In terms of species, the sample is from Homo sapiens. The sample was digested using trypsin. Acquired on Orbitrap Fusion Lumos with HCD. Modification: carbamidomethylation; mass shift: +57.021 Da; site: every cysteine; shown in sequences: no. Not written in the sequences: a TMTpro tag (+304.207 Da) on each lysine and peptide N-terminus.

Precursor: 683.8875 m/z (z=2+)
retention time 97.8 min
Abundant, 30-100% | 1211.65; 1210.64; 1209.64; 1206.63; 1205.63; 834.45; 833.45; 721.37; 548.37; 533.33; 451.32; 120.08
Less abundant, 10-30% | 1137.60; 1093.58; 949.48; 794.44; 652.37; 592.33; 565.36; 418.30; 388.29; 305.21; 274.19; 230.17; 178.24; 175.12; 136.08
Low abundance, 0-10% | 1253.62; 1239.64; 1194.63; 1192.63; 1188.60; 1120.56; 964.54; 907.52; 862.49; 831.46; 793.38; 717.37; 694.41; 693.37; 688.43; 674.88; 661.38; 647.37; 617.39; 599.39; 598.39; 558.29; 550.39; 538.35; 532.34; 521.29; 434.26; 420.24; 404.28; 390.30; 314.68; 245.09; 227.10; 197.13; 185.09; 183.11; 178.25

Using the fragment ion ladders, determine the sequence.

The neutral mass is 1365.760 Da for the 2+ precursor at m/z 683.8875.

Here is the y series, read from the C-terminus and starting from water plus a proton (19.018):
y1 175.12: +156.10 = R
y2 274.19: +99.07 = V
y ion 834.45: +560.26 = an unread stretch
y ion 949.48: +115.03 = D
Subtract the last y ion from the whole peptide (MH+): 417.29 = L/I with the terminal +304.21

b series, N-terminal residue first, counted from a proton (1.007):
b1 418.30: +417.29 = L/I with the terminal +304.21
b2 533.33: +115.03 = D
b3 647.37: +114.04 = N
b4 794.44: +147.07 = F
b5 907.52: +113.08 = L/I
b6 964.54: +57.02 = G
b7 1093.58: +129.04 = E
The gap from the last b ion to the whole peptide (MH+, less water) is 255.18, which corresponds to perhaps R + V (order unknown)

The match is LDNFLGEVR (calculated mass 1365.758 Da). The ladders do not distinguish L from I.

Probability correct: 99%
Identified fragments: immonium F (120.08), y1 (175.12), y2 (274.19), whole tag (305.21), a1 (390.30), b1 (418.30), b2 (533.33), b3 (647.37), precursor-H2O²⁺ (674.88), b4 (794.44), y7 (834.45), b5 (907.52), y8 (949.48), b6 (964.54), b7 (1093.58)